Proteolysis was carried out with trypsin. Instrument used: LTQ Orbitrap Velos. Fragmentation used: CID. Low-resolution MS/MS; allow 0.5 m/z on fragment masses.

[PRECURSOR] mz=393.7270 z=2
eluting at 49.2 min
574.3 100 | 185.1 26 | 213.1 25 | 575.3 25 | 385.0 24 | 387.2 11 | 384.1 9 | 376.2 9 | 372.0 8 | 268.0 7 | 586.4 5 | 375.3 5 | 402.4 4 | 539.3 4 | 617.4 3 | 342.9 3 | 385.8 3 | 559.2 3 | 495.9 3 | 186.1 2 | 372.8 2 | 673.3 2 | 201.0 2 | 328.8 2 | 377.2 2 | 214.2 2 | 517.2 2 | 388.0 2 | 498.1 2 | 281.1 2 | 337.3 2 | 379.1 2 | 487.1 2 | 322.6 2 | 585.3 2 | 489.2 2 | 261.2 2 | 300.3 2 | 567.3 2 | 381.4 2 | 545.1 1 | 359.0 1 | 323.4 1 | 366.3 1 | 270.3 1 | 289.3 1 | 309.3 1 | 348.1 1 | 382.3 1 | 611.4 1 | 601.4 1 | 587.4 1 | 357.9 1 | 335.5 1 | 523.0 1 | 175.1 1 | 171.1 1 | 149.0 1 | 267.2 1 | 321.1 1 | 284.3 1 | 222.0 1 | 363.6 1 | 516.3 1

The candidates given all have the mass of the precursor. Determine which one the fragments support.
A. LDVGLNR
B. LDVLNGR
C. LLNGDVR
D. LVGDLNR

LVGDLNR, choice D.

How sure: 99%
Fragment annotation: 574.3 = y5 | 185.1 = a2 | 213.1 = b2 | 575.3 = y5 M+1 | 402.4 = y3 | 673.3 = y6 | 517.2 = y4 | 498.1 = b5